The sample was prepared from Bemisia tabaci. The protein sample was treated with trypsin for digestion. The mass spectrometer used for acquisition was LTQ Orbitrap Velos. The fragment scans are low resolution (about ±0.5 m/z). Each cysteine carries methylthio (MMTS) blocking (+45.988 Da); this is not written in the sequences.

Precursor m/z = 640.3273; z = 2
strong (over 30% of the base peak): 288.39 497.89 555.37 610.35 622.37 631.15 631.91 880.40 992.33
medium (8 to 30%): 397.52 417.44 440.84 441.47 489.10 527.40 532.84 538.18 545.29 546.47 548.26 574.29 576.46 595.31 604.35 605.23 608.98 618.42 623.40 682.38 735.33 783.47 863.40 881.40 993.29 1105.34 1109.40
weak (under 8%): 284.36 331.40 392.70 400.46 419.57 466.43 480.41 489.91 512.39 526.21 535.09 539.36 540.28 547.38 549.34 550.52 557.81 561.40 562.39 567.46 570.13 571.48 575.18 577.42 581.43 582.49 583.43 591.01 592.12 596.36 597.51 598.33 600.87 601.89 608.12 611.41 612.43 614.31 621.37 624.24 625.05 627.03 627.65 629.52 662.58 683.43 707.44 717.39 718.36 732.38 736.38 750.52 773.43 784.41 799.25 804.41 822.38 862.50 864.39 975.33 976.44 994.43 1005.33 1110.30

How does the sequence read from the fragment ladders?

Precursor at m/z 640.3273 and 2+, hence neutral mass 1278.640 Da.

Start at 19.018 (water plus a proton) and follow the y series from the C-terminus:
y2 288.39: +269.37 = a gap consistent with L/I + R
y3 417.44: +129.05 = E
y4 545.29: +127.85 = K/Q
y5 682.38: +137.09 = H
y6 783.47: +101.09 = T
y7 880.40: +96.93 = P
y9 1109.40: +229.00 = a gap consistent with D + N, or K/Q + T
Gap between the last y ion and the whole peptide (MH+): 170.25 = a gap consistent with A + V, or G + L/I

Take a proton (1.007) as the start and read the b series from the N-terminus:
b? 735.33: +734.32 = a gap, not read here
b? 863.40: +128.07 = K/Q
b? 992.33: +128.93 = E
b? 1105.34: +113.01 = L/I
Mass difference, last b ion to MH+ minus H2O: 156.30 = R

Partial sequence: [gap 170.25][gap 229.00]PTH(K/Q)ELR. L is written for L/I.

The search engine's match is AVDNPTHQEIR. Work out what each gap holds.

The gap of 170.25 is AV, calculated 170.106.
The gap of 229.00 is DN, calculated 229.070.
Peptide mass: 1278.632 Da (calculated).

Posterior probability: 90%
Annotated peaks: 631.15 = p-H2O^2 | 880.40 = y7 | 497.89 = y8^2 | 555.37 = y9^2 | 992.33 = b9 | 288.39 = y2 | 881.40 = y7 iso1 | 545.29 = y4 | 682.38 = y5 | 440.84 = y7^2 | 783.47 = y6 | 993.29 = b9 iso1 | 863.40 = b8 | 735.33 = b7 | 1109.40 = y9 | 417.44 = y3 | 1105.34 = b10 | 718.36 = b7-NH3 | 864.39 = b8 iso1 | 862.50 = y7-H2O | 1110.30 = y9 iso1 | 683.43 = y5 iso1 | 717.39 = b7-H2O | 975.33 = b9-NH3 | 736.38 = b7 iso1 | 784.41 = y6 iso1